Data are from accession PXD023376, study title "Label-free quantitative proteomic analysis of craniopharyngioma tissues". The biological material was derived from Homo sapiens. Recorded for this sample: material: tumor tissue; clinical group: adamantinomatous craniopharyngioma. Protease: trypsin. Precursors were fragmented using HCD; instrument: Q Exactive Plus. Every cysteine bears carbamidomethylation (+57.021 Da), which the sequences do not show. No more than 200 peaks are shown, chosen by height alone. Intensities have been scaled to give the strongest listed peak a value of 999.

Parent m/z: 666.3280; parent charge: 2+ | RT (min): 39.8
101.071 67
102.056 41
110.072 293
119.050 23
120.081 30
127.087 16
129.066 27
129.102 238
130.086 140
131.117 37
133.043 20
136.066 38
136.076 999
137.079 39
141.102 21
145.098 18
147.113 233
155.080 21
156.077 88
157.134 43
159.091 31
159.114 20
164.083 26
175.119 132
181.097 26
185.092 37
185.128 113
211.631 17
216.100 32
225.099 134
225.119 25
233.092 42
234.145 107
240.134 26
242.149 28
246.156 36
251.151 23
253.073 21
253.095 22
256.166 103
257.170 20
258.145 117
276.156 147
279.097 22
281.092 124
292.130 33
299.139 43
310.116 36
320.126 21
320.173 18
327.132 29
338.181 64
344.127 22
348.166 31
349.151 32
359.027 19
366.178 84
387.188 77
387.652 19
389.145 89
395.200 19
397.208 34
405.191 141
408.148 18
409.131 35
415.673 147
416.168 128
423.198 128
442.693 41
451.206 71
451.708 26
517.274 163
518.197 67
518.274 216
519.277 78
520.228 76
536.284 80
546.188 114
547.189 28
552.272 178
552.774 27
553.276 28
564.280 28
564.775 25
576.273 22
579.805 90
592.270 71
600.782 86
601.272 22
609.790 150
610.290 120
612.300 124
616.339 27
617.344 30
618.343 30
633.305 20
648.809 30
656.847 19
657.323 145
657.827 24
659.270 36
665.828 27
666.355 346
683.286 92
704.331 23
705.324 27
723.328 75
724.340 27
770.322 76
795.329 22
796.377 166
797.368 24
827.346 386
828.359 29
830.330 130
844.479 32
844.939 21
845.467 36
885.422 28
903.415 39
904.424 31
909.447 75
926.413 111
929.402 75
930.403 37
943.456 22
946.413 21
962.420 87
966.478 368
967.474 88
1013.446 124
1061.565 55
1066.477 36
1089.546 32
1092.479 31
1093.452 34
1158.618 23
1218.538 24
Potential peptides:
  IN(+0.98)HGILYDEEK: very strong
Formula: C59H90N14O21
Cleavages seen: 10 of 10
Order not fixed by the main ion series: none
Annotated peaks:
m/z 136.08: imm(Y)
m/z 966.48: y8
m/z 110.07: imm(H)
m/z 129.10: y1-H2O
m/z 147.11: y1
m/z 518.27: b5-H2O
m/z 552.27: y9++
m/z 796.38: y6
m/z 609.79: y10++
m/z 276.16: y2
m/z 657.32: precursor-H2O++
m/z 405.19: y3
m/z 130.09: y1-NH3
m/z 225.10: int(N(+0.98)H-CO)
m/z 423.20: b4
m/z 610.29: y10++ 13C
m/z 258.15: y2-H2O
m/z 683.29: y5
m/z 967.47: y8 13C
m/z 600.78: y10-H2O++
m/z 366.18: b3
m/z 536.28: b5
m/z 519.28: b5-H2O 13C
m/z 387.19: y3-H2O
m/z 520.23: y4
m/z 909.45: y7
m/z 338.18: a3
m/z 102.06: imm(E)
m/z 137.08: imm(Y) 13C
m/z 310.12: int(N(+0.98)HG)
m/z 349.15: b3-NH3
m/z 348.17: b3-H2O
m/z 553.28: y9++ 13C2
m/z 552.77: y9++ 13C
m/z 657.83: precursor-H2O++ 13C
m/z 601.27: y10-NH3++
m/z 279.10: int(YD)
m/z 253.10: int(N(+0.98)H)